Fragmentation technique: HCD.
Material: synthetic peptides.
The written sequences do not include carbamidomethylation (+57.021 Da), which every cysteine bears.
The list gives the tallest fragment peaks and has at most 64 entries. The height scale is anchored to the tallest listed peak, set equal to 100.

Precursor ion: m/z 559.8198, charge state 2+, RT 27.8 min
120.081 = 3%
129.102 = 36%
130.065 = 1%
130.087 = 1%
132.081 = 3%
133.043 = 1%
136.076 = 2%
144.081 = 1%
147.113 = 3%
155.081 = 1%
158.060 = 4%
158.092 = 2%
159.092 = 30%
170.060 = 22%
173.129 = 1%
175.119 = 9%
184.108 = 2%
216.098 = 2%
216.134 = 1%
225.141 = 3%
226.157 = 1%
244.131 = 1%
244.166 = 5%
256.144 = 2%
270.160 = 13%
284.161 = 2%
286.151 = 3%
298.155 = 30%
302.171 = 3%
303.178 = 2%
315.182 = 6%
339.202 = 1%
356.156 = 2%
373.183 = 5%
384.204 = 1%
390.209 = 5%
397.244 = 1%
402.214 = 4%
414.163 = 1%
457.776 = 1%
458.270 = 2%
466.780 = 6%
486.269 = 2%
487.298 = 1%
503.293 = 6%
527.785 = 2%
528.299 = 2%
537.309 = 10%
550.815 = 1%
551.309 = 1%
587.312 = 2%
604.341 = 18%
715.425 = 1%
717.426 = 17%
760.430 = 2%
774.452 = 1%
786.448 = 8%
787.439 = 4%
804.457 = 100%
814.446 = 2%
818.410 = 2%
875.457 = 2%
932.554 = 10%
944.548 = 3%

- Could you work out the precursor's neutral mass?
  The expression (m/z − 1.00728) × 2 evaluates to 1117.625 Da.

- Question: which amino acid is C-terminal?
  R = arginine.

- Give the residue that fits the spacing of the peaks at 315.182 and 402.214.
  Subtraction gives 87.032, which matches the residue mass of serine (S) (87.032).

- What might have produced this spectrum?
  * WKSLTLSQR, 99%

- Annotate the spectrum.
  y1 +R at 175.119, y2 +Q at 303.178, y3 +S at 390.209, y4 +L at 503.293, y5 +T at 604.341, y6 +L at 717.426, y7 +S at 804.457, y8 +K at 932.554, y8++ at 466.780, b2 +WK at 315.182, b3 +S at 402.214, y1-NH3 at 158.092, y2-NH3 at 286.151, y3-NH3 at 373.183, y4-NH3 at 486.269, y5-NH3 at 587.312, y7-H2O at 786.448, y8-H2O++ at 457.776, y8-NH3++ at 458.270, b2-NH3 at 298.155, b3-H2O at 384.204, parent-H2O++ at 550.815, parent-NH3++ at 551.309, int. SQ at 216.098, int. KS at 216.134, int. SLT-H2O at 284.161, int. SLT at 302.171, immonium W at 159.092

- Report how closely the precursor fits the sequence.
  Computed m/z 559.8195, giving +0.6 ppm error.

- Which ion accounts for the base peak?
  m/z 804.457 is identified as y7, representing the last 7 residues (SLTLSQR), charge 1+.

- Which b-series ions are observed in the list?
  b2 and b3.

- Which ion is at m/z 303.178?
  The peak at m/z 303.178 belongs to y2, i.e. the last 2 residues (QR), charge 1+.